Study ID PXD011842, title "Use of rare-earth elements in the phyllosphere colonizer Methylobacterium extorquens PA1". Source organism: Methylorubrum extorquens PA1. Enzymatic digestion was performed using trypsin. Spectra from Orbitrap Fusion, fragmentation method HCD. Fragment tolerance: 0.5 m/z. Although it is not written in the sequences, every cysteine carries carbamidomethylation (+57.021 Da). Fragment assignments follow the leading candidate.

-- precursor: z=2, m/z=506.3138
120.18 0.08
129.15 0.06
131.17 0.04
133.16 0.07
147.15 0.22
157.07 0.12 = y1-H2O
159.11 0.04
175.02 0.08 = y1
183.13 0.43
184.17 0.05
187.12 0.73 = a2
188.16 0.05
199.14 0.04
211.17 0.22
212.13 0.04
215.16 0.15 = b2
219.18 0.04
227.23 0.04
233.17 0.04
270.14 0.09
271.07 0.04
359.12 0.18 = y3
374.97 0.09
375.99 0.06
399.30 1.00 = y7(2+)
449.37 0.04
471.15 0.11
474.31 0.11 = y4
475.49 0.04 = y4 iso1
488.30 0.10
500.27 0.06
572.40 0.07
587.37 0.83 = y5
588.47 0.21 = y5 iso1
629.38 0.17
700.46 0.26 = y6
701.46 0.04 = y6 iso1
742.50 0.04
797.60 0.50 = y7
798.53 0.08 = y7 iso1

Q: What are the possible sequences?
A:
1) TLPILDLAR, 99%

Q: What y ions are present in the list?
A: y1, y3, y4, y5, y6 and y7.

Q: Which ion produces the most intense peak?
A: The signal at m/z 399.30 is annotated y7(2+): the last 7 residues (PILDLAR), charge 2+.

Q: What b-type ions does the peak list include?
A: b2.

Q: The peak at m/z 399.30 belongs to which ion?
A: The m/z 399.30 peak is y7(2+), meaning the last 7 residues (PILDLAR), charge 2+.